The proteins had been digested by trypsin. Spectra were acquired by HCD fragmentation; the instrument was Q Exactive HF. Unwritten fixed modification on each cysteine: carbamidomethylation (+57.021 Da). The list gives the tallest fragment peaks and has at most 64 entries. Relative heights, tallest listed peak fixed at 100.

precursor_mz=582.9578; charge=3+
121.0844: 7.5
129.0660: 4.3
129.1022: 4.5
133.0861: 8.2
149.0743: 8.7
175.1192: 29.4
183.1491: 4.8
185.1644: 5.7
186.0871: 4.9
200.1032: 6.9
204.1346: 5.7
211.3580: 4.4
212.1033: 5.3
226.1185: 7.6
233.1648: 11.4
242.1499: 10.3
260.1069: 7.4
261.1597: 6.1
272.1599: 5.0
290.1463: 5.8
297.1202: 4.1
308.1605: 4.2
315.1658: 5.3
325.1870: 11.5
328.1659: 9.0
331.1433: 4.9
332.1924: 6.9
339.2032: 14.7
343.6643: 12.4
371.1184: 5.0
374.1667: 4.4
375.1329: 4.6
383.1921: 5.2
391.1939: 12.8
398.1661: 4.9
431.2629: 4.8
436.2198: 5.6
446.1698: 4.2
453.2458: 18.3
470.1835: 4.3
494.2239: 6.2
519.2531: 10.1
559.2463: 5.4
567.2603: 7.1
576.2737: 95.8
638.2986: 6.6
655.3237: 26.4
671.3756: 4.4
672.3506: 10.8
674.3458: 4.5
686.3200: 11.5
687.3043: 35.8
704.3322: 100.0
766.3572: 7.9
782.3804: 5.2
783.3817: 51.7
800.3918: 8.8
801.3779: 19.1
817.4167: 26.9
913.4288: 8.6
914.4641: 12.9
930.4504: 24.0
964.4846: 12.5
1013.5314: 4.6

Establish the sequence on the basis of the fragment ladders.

The 3+ precursor at m/z 582.9578 corresponds to a neutral mass of 1745.852 Da.

The y series is read from the C-terminus and starts from water plus a proton (19.018):
y1 175.1192: +156.1014 = R
y2 290.1463: +115.0271 = D
y3 391.1939: +101.0476 = T
y4 519.2531: +128.0592 = Q
y5 576.2737: +57.0206 = G
y6 704.3322: +128.0585 = Q
y7 817.4167: +113.0845 = L/I
y8 964.4846: +147.0679 = F
Between the last y ion and the whole peptide (MH+): 782.37 = residues not identified by this step

The b ions, taken from the N-terminus, build up from a proton (1.007):
b2 212.1033: +211.0960 = a gap (could be N + P, in either order)
b3 325.1870: +113.0837 = L/I
b4 453.2458: +128.0588 = Q
b6 655.3237: +202.0779 = a gap (could be A + M, or D + S, or T + T, in either order)
b7 783.3817: +128.0580 = Q
b8 930.4504: +147.0687 = F

Partial sequence: <211.0960>LQ<202.0779>QFLQGQTDR. L is written for L/I.

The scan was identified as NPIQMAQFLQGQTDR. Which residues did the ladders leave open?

The gap of 211.0960 is NP, calculated 211.096.
The gap of 202.0779 is MA, calculated 202.078.
Its calculated mass is 1745.852 Da, and the precursor gives 1745.852.

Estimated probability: 99%
Ion assignments:
175.1192  y1+
186.0871  int QG
200.1032  int AQ
212.1033  b2+
233.1648  int FL-CO
242.1499  int IQ
260.1069  int QM
261.1597  int FL
290.1463  y2+
308.1605  b3-NH3+
325.1870  b3+
331.1433  int QMA
339.2032  int PIQ
343.6643  y6-H2O++
374.1667  y3-NH3+
391.1939  y3+
436.2198  b4-NH3+
453.2458  b4+
519.2531  y4+
559.2463  y5-NH3+
567.2603  b5-NH3+
576.2737  y5+
638.2986  b6-NH3+
655.3237  b6+
686.3200  y6-H2O+
687.3043  y6-NH3+
704.3322  y6+
766.3572  b7-NH3+
783.3817  b7+
800.3918  y7-NH3+
817.4167  y7+
913.4288  b8-NH3+
930.4504  b8+
964.4846  y8+